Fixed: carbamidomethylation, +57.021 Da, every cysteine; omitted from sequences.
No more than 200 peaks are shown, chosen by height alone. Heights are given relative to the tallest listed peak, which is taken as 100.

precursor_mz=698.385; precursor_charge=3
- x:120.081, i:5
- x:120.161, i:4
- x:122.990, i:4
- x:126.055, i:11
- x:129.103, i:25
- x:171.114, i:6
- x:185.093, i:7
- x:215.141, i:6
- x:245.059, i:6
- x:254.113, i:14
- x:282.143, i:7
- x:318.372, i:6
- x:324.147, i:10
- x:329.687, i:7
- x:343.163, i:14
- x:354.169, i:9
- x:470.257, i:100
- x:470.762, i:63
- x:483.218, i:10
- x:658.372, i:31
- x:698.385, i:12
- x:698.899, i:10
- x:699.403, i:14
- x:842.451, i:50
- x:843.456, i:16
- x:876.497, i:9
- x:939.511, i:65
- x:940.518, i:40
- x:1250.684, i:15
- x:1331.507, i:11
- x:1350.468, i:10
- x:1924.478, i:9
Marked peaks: y6 (658.372) | y6(2+) (329.687) | y8 (842.451) | y9 (939.511) | y9(2+) (470.257) | y12 (1250.684) | b3 (343.163) | b2-18 (254.113) | b5-18 (483.218) | precursor(3+) (698.385) | int GL (171.114) | int PS (185.093) | int PPS (282.143) | y9(2+)+i (470.762) | y8+i (843.456) | y9+i (940.518)
Leading candidate: [+42.0106]-TQATGLTKPTLPPSPLMAAR
Confidence in the match: fairly high, 90%
Alternative assignments: none
Chemical formula: C92H157N25O28S | Theoretical neutral mass: 2092.1351 Da | Matched intensity: 75% | Protein match: Rho GTPase-activating protein 8 (ARHGAP8, P85298) | Protein positions: 442-461 | Taxon: Homo sapiens | Precursor neutral mass: 2092.133 Da

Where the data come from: The analysed material came from Homo sapiens. Proteolysis was carried out with trypsin. Fragmentation mode: HCD.